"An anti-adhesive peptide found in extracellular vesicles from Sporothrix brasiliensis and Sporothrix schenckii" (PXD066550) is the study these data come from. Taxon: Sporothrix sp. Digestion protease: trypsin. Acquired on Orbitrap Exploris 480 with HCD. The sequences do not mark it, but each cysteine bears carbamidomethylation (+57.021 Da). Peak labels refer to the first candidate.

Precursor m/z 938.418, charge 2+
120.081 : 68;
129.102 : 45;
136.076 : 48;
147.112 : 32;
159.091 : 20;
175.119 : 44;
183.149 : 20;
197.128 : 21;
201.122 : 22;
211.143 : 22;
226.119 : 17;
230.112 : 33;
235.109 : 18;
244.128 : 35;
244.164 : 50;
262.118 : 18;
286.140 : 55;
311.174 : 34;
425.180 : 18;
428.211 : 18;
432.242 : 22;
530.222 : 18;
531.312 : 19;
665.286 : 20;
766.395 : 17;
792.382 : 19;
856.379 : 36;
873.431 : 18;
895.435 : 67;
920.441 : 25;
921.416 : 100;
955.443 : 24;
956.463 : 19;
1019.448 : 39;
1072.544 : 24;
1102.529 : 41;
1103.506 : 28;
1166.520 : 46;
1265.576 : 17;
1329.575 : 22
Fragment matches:
y1: 147.112
y2: 244.164
y7: 856.379
y8: 1019.448
y9: 1166.520
y10: 1329.575
y10^2: 665.286
b3: 286.140
y1-H2O: 129.102
y7-CH4SO: 792.382
y8-CH4SO: 955.443
y10-CH4SO: 1265.576
b5-NH3: 530.222
internal FNY: 425.180
imm F: 120.081
imm Y: 136.076
Best hit: LGDFNYFYSYM(+15.99)SQPK (99%)
Modified residues: oxidation on M11 | Calculated mass: 1874.8185 Da | Bond coverage: 7 of 14 | Residues whose order the peaks leave open: L1-D3, F4-N5, S9-Q13